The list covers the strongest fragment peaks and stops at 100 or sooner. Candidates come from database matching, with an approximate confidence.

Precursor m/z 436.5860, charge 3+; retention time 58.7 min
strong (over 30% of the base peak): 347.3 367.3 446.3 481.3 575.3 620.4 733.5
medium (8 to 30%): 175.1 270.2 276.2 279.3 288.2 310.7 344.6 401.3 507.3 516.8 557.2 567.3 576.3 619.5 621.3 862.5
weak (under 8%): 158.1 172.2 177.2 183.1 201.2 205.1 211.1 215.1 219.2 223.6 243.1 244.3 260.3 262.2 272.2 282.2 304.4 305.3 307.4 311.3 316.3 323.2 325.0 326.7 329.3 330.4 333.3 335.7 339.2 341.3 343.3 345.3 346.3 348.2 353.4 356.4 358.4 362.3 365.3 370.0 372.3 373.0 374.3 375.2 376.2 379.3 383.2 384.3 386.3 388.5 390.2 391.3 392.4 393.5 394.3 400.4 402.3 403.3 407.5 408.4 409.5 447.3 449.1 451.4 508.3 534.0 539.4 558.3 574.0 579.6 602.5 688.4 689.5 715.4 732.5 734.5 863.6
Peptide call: (+304.21)-SDLIEVATR
Match probability: 99%
Modifications: an iTRAQ 8-plex tag on the N-terminus | Error: -2.9 ppm | Intensity explained: 78% | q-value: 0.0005 | Protein match: Tyrosine-protein kinase BAZ1B (Baz1b, A6J0E2) | Location: 1054-1062
Interpreted peaks: 175.1 y1, 276.2 y2, 347.3 y3, 446.3 y4, 223.6 y4++, 575.3 y5, 288.2 y5++, 688.4 y6, 344.6 y6++, 401.3 y7++, 507.3 b2, 620.4 b3, 310.7 b3++, 733.5 b4, 367.3 b4++, 862.5 b5, 481.3 b6++, 516.8 b7++, 567.3 b8++, 329.3 y3-H2O, 279.3 y5-H2O++, 447.3 y4 isotope, 508.3 b2 isotope, 576.3 y5 isotope, 621.3 b3 isotope, 689.5 y6 isotope, 734.5 b4 isotope, 863.6 b5 isotope

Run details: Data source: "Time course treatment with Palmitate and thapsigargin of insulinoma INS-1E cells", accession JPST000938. The specimen is from Rattus rattus. Conditions of this sample: material: INS-1E insulinoma cells; strain: INS-1E. Cleavage enzyme: trypsin. Instrument used: LTQ Orbitrap Velos. Fragmentation used: CID. Fragment m/z values are accurate only to about 0.5.